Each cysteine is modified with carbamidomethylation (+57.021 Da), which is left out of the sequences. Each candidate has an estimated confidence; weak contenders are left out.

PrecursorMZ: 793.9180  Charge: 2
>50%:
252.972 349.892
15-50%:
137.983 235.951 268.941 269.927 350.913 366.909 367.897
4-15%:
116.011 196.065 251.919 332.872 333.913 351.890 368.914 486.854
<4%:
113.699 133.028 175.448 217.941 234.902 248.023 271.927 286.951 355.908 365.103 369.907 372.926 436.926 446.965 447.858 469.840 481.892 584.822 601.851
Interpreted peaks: nothing assigned
Best match: none found

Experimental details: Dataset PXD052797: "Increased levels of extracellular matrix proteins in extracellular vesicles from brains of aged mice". Organism: Mus musculus. Conditions of this sample: strain: C57BL/6J; material: brain extracellular vesicles. The digesting enzyme was trypsin. Data were collected on Q Exactive HF.